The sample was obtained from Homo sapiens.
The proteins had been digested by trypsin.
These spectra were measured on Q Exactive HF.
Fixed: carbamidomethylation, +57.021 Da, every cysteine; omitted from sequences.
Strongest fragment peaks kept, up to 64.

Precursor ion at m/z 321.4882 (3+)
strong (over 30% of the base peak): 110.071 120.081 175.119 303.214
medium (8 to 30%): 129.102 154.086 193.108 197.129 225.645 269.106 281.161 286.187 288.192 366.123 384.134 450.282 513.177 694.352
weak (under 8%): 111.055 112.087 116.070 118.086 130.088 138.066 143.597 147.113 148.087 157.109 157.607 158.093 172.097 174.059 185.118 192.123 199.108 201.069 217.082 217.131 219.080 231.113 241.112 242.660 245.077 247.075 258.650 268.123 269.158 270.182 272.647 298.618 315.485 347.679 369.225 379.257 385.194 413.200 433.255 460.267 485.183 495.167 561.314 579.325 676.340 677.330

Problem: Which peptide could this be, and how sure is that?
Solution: HMDEFKR
Certainty: 99%

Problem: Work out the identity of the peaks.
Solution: 175.119 (y1), 303.214 (y2), 450.282 (y3), 225.645 (y3 2+), 579.325 (y4), 694.352 (y5), 347.679 (y5 2+), 413.200 (y6 2+), 269.106 (b2), 384.134 (b3), 513.177 (b4), 157.109 (y1-H2O), 158.093 (y1-NH3), 286.187 (y2-NH3), 143.597 (y2-NH3 2+), 433.255 (y3-NH3), 217.131 (y3-NH3 2+), 561.314 (y4-H2O), 281.161 (y4-H2O 2+), 676.340 (y5-H2O), 677.330 (y5-NH3), 366.123 (b3-H2O), 495.167 (b4-H2O), 241.112 (a2), 485.183 (a4), 315.485 (precursor-H2O 3+), 217.082 (int(DE-CO)), 219.080 (int(MD-CO)), 245.077 (int(DE)), 247.075 (int(MD)), 110.071 (H immonium), 112.087 (R-NH3 immonium), 120.081 (F immonium)

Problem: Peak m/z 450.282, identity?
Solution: Peak m/z 450.282 -> y3: the last 3 residues (FKR), charge 1+.

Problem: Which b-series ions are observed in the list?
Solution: b2, b3 and b4.